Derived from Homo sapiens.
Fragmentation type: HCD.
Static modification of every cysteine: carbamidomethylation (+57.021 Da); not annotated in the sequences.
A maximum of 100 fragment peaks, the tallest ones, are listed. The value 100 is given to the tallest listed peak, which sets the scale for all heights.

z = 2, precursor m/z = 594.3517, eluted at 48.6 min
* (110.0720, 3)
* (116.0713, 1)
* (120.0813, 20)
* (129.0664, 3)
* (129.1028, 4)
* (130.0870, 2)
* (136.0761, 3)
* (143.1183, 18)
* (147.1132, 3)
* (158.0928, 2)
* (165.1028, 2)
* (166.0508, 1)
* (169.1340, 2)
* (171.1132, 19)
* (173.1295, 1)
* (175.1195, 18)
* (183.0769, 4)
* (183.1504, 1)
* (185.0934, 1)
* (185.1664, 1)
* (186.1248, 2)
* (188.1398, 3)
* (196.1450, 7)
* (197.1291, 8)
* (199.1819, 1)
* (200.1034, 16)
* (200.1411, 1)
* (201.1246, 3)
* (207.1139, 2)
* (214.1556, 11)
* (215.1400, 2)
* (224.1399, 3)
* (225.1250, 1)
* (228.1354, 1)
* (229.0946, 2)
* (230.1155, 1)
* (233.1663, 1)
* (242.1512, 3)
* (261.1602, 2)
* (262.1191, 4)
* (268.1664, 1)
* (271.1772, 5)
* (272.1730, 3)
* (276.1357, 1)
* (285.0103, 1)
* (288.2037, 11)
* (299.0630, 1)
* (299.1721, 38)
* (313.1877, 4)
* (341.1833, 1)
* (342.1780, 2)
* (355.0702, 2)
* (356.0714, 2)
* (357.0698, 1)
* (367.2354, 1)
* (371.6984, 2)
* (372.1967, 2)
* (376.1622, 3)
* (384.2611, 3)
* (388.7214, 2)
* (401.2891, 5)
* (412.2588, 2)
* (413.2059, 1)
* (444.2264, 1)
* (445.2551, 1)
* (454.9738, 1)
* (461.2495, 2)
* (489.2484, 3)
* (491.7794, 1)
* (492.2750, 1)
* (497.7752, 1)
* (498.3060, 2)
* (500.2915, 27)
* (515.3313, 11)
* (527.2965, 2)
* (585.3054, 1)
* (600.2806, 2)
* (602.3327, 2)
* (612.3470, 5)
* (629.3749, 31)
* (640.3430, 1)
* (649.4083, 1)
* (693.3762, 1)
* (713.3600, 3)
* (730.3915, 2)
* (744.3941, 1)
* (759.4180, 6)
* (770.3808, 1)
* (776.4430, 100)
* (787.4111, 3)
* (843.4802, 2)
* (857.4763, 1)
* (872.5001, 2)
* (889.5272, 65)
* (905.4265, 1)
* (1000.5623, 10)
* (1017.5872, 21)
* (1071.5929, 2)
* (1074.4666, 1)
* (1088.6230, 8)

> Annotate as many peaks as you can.
175.1195 -> y1+ +R, 288.2037 -> y2+ +L, 401.2891 -> y3+ +I, 515.3313 -> y4+ +N, 629.3749 -> y5+ +N, 776.4430 -> y6+ +F, 388.7214 -> y6++, 889.5272 -> y7+ +I, 1017.5872 -> y8+ +Q, 1088.6230 -> y9+ +A, 171.1132 -> b2+ +VA, 299.1721 -> b3+ +Q, 412.2588 -> b4+ +I, 787.4111 -> b7+ +FNN, 158.0928 -> y1-NH3+, 384.2611 -> y3-NH3+, 498.3060 -> y4-NH3+, 612.3470 -> y5-NH3+, 759.4180 -> y6-NH3+, 872.5001 -> y7-NH3+, 1000.5623 -> y8-NH3+, 1071.5929 -> y9-NH3+, 770.3808 -> b7-NH3+, 143.1183 -> a2+, 271.1772 -> a3+, 200.1034 -> AQ internal, 200.1411 -> NI-CO internal, 214.1556 -> QI-CO internal, 228.1354 -> NI internal, 229.0946 -> NN internal, 233.1663 -> IF-CO internal, 242.1512 -> QI internal, 261.1602 -> IF internal, 262.1191 -> FN internal, 313.1877 -> AQI internal, 342.1780 -> NNI internal, 376.1622 -> FNN internal, 489.2484 -> IFNN internal, 120.0813 -> immonium F

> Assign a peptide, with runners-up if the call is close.
VAQIFNNILR
Confidence: 99%
Competing matches: -

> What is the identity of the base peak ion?
It is y6+ at m/z 776.4430: the last 6 residues (FNNILR), charge 1+.

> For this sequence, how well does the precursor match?
Error +5.6 ppm vs. calculated m/z 594.3484.

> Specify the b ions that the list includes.
b2, b3, b4 and b7.

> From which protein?
Calcium-binding protein 39 (CAB39, Q9Y376), residues 98 to 107.